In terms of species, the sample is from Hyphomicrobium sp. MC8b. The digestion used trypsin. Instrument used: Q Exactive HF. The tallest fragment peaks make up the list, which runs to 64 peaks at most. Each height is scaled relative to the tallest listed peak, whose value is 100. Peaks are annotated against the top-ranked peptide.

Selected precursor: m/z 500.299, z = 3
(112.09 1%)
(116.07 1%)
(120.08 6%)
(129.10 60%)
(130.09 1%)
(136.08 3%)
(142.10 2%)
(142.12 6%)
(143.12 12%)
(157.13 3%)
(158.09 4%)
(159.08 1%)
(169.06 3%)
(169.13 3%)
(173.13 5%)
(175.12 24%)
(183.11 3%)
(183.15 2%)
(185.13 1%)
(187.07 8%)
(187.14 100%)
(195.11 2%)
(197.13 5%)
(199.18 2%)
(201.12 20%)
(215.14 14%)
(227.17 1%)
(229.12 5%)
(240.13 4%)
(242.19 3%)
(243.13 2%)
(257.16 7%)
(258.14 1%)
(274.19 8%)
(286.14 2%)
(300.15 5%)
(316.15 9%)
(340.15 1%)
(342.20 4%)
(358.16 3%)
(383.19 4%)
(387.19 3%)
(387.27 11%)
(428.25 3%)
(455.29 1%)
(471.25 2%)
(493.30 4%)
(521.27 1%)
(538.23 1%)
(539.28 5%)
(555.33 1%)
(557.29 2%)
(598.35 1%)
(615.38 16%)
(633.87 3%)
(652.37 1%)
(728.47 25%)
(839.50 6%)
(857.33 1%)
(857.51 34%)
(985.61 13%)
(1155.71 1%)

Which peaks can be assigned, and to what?
m/z 175.12: y1 +R
m/z 274.19: y2 +V
m/z 387.27: y3 +L
m/z 615.38: y5 +DL
m/z 728.47: y6 +I
m/z 857.51: y7 +E
m/z 985.61: y8 +K
m/z 493.30: y8 2+
m/z 1155.71: y10 +GL
m/z 215.14: b2 +TL
m/z 158.09: y1-NH3
m/z 257.16: y2-NH3
m/z 598.35: y5-NH3
m/z 839.50: y7-H2O
m/z 633.87: y11-H2O 2+
m/z 197.13: b2-H2O
m/z 383.19: b4-H2O
m/z 187.14: a2
m/z 159.08: EG-CO internal
m/z 169.06: EG-H2O internal
m/z 187.07: EG internal
m/z 199.18: LL-CO internal
m/z 201.12: ID-CO internal
m/z 227.17: LL internal
m/z 229.12: ID internal
m/z 240.13: KE-H2O internal
m/z 242.19: LK internal
m/z 243.13: LE internal
m/z 258.14: KE internal
m/z 300.15: LEG internal
m/z 342.20: IDL internal
m/z 358.16: EID internal
m/z 428.25: EGLK internal
m/z 455.29: IDLL internal
m/z 471.25: EIDL internal
m/z 112.09: imm(R-NH3)

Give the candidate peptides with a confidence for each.
TLEGLKEIDLLVR, 0.99

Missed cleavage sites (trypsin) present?
1 missed, following K6.